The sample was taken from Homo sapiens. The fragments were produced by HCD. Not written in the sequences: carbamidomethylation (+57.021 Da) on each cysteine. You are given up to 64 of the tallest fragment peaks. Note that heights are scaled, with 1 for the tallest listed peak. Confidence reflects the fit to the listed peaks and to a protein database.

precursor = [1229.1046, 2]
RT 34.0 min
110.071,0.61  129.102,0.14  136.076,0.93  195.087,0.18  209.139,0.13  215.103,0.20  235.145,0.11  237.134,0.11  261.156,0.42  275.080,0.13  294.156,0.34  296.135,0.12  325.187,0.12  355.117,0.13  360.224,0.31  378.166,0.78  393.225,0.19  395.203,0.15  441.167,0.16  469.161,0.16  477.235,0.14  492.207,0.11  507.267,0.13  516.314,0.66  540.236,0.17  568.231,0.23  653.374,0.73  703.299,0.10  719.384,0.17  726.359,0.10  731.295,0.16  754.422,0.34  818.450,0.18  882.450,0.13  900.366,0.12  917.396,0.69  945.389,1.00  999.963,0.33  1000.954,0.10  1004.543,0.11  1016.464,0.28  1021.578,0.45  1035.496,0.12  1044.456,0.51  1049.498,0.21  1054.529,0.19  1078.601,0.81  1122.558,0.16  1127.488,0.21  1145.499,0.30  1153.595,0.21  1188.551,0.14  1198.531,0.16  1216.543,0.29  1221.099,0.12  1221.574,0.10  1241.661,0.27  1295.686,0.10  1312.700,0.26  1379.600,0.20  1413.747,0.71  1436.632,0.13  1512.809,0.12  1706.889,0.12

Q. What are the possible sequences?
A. VDYVNCGHVTAYGPGLTHGVVNK (0.99)

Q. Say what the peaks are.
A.
| m/z | ion |
|---|---|
| 261.156 | y2 +NK |
| 360.224 | y3 +V |
| 516.314 | y5 +GV |
| 653.374 | y6 +H |
| 754.422 | y7 +T |
| 1021.578 | y10 +PGL |
| 1078.601 | y11 +G |
| 1241.661 | y12 +Y |
| 1312.700 | y13 +A |
| 1413.747 | y14 +T |
| 1512.809 | y15 +V |
| 1706.889 | y17 +GH |
| 215.103 | b2 +VD |
| 378.166 | b3 +Y |
| 477.235 | b4 +V |
| 945.389 | b8 |
| 1044.456 | b9 +V |
| 1145.499 | b10 +T |
| 1216.543 | b11 +A |
| 1379.600 | b12 +Y |
| 1436.632 | b13 +G |
| 999.963 | b19++ |
| 1049.498 | b20++ +V |
| 129.102 | y1-H2O |
| 1295.686 | y13-NH3 |
| 1127.488 | b10-H2O |
| 1198.531 | b11-H2O |
| 917.396 | a8 |
| 1016.464 | a9 |
| 1188.551 | a11 |
| 195.087 | int. GH |
| 209.139 | int. HV-CO |
| 237.134 | int. HV |
| 275.080 | int. NC |
| 294.156 | int. GHV |
| 296.135 | int. THG |
| 325.187 | int. GPGL |
| 355.117 | int. CGH |
| 393.225 | int. HGVV |
| 395.203 | int. GHVT |
| 469.161 | int. NCGH |
| 492.207 | int. DYVN |
| 110.071 | immonium H |
| 136.076 | immonium Y |

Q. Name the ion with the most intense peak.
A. Identity of m/z 945.389: b8 - the first 8 residues (VDYVNCGH), charge 1+.